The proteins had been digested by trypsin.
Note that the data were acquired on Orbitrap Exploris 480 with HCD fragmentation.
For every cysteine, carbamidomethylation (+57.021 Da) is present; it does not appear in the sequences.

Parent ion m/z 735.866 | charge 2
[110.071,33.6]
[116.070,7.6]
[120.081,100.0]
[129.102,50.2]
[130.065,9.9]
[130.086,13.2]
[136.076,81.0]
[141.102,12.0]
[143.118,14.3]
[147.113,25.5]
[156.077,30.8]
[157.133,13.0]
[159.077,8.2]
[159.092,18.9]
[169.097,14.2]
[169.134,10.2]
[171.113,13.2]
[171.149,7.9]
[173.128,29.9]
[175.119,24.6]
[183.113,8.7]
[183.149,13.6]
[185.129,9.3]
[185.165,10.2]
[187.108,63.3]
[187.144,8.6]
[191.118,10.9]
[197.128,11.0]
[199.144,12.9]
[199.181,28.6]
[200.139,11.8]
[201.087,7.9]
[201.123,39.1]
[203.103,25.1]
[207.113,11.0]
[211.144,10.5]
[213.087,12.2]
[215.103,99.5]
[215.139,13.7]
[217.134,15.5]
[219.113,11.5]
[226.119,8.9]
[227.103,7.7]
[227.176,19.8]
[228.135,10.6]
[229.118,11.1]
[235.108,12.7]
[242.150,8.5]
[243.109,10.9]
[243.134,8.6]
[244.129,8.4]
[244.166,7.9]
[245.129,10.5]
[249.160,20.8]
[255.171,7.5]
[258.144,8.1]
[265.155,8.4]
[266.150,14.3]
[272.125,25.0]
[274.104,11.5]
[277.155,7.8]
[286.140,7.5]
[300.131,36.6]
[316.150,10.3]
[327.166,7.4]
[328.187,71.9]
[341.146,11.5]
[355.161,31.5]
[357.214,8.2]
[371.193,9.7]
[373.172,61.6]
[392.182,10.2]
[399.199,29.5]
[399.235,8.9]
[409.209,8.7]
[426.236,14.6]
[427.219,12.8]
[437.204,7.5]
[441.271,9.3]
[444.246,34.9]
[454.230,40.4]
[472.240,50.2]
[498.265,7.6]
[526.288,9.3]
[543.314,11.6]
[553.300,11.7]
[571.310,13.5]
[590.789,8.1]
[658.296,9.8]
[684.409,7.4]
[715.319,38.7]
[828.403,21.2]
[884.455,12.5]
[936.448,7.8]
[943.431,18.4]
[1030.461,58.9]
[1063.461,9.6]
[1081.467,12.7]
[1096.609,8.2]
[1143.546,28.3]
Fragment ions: H immonium (110.071), y1 (156.077), a2 (187.108), b2 (215.103), int VGS-H2O (226.119), y2 (243.109), int VGS (244.129), int DIG (286.140), y3 (300.131), int ISD (316.150), b3 (328.187), int SDIG (373.172), y4 (399.199), b4 (441.271), y5 (498.265), y6 (658.296), y7 (715.319), y8 (828.403), y9 (943.431), y10 (1030.461), y11 (1143.546)
Candidates, best first: {"DVIISDIGCVVGSH": "99%"}
Molecular formula: C62H103N17O22S
Monoisotopic mass: 1469.7184 Da
Bond coverage: 12 of 13
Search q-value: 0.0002
From protein: DegV family EDD domain-containing protein (GQ588_07620, A0A857DGR9)
Species: Dehalobacter restrictus
Peptide ends: one end was not made by the enzyme